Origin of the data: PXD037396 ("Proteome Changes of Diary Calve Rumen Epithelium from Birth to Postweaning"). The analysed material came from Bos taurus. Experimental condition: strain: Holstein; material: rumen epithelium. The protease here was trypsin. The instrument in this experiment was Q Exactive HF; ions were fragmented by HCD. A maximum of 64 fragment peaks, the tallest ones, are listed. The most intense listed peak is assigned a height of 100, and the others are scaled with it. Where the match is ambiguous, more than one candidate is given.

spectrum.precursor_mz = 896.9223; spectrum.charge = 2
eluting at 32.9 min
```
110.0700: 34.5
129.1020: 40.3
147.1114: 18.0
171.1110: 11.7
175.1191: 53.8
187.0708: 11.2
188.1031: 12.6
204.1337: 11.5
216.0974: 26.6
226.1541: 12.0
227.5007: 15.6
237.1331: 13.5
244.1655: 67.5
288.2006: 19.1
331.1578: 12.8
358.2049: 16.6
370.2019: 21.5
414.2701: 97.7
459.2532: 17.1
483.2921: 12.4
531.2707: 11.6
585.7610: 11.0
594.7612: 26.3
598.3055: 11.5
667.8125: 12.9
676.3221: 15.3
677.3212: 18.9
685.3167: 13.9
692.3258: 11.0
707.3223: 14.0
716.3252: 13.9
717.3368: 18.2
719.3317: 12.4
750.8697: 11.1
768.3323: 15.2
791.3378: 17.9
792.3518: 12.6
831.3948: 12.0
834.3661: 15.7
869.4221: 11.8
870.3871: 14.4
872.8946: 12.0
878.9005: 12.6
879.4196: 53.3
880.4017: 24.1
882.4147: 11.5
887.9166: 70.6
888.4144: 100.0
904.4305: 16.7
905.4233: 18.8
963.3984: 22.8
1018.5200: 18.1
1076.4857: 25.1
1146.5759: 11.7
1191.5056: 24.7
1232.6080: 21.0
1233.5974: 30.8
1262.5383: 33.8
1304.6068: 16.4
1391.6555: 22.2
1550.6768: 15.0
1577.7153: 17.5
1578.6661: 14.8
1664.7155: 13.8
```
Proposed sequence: KSN[Deamidated]SLADLEDMETNPK
P(correct): 0.98
Modifications: deamidation on N3
Calculated monoisotopic mass: 1791.8197 Da
Precursor error: +5.8 ppm
Share of listed intensity explained: 39%
Bond coverage: 12 of 15
Peak labels:
129.10	y1-H2O
147.11	y1
226.15	y2-H2O
244.17	y2
331.16	b3
358.20	y3
459.25	y4
531.27	b5
594.76	b11-NH3++
717.34	b7
719.33	y6
834.37	y7
887.92	precursor-H2O++
888.41	precursor-H2O++ isotope
963.40	y8
1076.49	y9
1191.51	y10
1262.54	y11
1664.72	y15